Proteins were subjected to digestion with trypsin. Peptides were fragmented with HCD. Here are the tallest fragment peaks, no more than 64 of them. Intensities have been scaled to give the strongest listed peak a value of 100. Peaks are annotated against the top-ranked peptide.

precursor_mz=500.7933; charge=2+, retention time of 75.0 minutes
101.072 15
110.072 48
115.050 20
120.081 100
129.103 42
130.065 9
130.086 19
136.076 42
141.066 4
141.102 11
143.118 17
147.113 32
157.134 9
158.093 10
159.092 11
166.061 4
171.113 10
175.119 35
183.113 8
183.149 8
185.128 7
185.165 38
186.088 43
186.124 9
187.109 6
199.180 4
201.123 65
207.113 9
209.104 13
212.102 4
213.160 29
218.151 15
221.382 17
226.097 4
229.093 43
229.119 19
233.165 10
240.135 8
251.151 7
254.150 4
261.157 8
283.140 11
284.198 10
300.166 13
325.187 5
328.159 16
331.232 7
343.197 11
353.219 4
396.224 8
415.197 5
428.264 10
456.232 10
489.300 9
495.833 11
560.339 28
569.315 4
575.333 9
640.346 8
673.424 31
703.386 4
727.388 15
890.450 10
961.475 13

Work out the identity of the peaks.
- 147.113: y1
- 218.151: y2
- 331.232: y3
- 489.300: y5
- 560.339: y6
- 673.424: y7
- 115.050: b1
- 229.093: b2
- 328.159: b3
- 129.103: y1-H2O
- 130.086: y1-NH3
- 201.123: y2-NH3
- 300.166: a3
- 284.198: internal-VIA
- 343.197: internal-IASA

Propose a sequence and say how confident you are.
(carb)-ANVIASALAK [almost certain, 99%]

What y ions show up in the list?
y1, y2, y3, y5, y6 and y7.

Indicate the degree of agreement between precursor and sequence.
m/z calculated: 500.7929. Resulting error: +0.8 ppm.

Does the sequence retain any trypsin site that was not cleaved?
Zero missed sites.